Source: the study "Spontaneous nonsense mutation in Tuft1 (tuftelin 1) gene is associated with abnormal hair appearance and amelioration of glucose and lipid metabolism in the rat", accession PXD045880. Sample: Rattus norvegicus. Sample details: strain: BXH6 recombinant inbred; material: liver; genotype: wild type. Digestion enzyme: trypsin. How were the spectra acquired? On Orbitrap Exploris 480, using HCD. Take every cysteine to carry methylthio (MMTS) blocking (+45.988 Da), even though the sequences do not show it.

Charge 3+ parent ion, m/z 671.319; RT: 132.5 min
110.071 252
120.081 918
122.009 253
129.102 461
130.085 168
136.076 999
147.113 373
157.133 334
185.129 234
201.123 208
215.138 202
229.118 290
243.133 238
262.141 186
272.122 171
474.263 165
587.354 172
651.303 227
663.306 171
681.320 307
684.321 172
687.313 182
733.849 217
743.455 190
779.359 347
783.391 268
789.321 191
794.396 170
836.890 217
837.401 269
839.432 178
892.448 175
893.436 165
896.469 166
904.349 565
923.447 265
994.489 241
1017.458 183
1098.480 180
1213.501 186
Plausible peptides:
* LASTLAELDGCLQM(+15.99)LEDK | probable
Mods: oxidation on M14; Formula: C83H142N20O31S3; Calculated mass: 2010.9312 Da; Intensity explained: 28%; From protein: glutathione transferase (Gstt3, A0A8I6GKZ0); Location: 190-207; Organism: Rattus norvegicus; Neutral mass: 2010.935 Da; Order not shown by the fragments: L1-A2, S3-L8, G10-C11, M14-E16
Labelled peaks: 129.10 [y1-H2O], 130.09 [y1-NH3], 147.11 [y1], 157.13 [a2], 185.13 [b2], 262.14 [y2], 651.30 [y5], 779.36 [y6], 892.45 [y7], 896.47 [b9-H2O], 1098.48 [y9], 1213.50 [y10]